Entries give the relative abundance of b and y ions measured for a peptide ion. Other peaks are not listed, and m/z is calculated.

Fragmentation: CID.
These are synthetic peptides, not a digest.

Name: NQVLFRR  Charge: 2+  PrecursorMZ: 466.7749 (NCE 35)
> m/z:175.119 | int:77 | label:y1
> m/z:243.109 | int:91 | label:b2
> m/z:296.190 | int:14 | label:y4++
> m/z:331.220 | int:9 | label:y2
> m/z:342.177 | int:89 | label:b3
> m/z:345.724 | int:26 | label:y5++
> m/z:379.719 | int:6 | label:b6++
> m/z:409.753 | int:49 | label:y6++
> m/z:455.261 | int:26 | label:b4
> m/z:478.288 | int:31 | label:y3
> m/z:591.373 | int:51 | label:y4
> m/z:602.330 | int:6 | label:b5
> m/z:690.441 | int:46 | label:y5
> m/z:758.431 | int:100 | label:b6

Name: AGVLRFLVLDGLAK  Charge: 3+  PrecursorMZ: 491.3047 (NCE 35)
> m/z:218.150 | int:1 | label:y2
> m/z:228.134 | int:5 | label:b3
> m/z:308.687 | int:22 | label:y6++
> m/z:322.698 | int:3 | label:b6++
> m/z:341.218 | int:2 | label:b4
> m/z:358.221 | int:23 | label:y7++
> m/z:379.240 | int:50 | label:b7++
> m/z:388.255 | int:14 | label:y4
> m/z:414.763 | int:53 | label:y8++
> m/z:428.774 | int:59 | label:b8++
> m/z:497.319 | int:10 | label:b5
> m/z:503.282 | int:40 | label:y5
> m/z:542.829 | int:7 | label:b10++
> m/z:566.348 | int:19 | label:y10++
> m/z:571.340 | int:2 | label:b11++
> m/z:616.366 | int:100 | label:y6
> m/z:622.890 | int:53 | label:y11++
> m/z:627.882 | int:4 | label:b12++
> m/z:644.388 | int:8 | label:b6
> m/z:663.401 | int:3 | label:b13++
> m/z:672.424 | int:24 | label:y12++
> m/z:700.935 | int:16 | label:y13++
> m/z:715.435 | int:68 | label:y7
> m/z:757.472 | int:29 | label:b7
> m/z:828.519 | int:1 | label:y8
> m/z:856.540 | int:18 | label:b8

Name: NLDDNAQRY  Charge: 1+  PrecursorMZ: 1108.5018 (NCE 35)
> m/z:466.241 | int:2 | label:y3
> m/z:537.278 | int:4 | label:y4
> m/z:643.268 | int:2 | label:b6
> m/z:651.321 | int:100 | label:y5
> m/z:766.348 | int:88 | label:y6
> m/z:881.375 | int:6 | label:y7
> m/z:927.428 | int:13 | label:b8
> m/z:994.459 | int:2 | label:y8

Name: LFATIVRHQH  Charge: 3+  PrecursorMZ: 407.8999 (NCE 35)
> m/z:261.160 | int:14 | label:b2
> m/z:332.197 | int:1 | label:b3
> m/z:338.686 | int:1 | label:y5++
> m/z:395.228 | int:2 | label:y6++
> m/z:445.751 | int:8 | label:y7++
> m/z:481.270 | int:100 | label:y8++
> m/z:533.811 | int:1 | label:b9++
> m/z:554.804 | int:22 | label:y9++

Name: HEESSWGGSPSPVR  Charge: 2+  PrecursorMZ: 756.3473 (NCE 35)
> m/z:267.109 | int:24 | label:b2
> m/z:371.240 | int:10 | label:y3
> m/z:378.704 | int:3 | label:y8++
> m/z:396.151 | int:9 | label:b3
> m/z:458.272 | int:3 | label:y4
> m/z:483.183 | int:6 | label:b4
> m/z:555.325 | int:43 | label:y5
> m/z:570.215 | int:8 | label:b5
> m/z:571.231 | int:1 | label:b11++
> m/z:642.357 | int:15 | label:y6
> m/z:687.818 | int:3 | label:y13++
> m/z:699.378 | int:21 | label:y7
> m/z:813.316 | int:9 | label:b7
> m/z:870.338 | int:7 | label:b8
> m/z:942.479 | int:39 | label:y9
> m/z:957.370 | int:27 | label:b9
> m/z:1029.511 | int:26 | label:y10
> m/z:1116.543 | int:53 | label:y11
> m/z:1141.454 | int:9 | label:b11
> m/z:1245.586 | int:100 | label:y12
> m/z:1337.576 | int:9 | label:b13
> m/z:1374.628 | int:35 | label:y13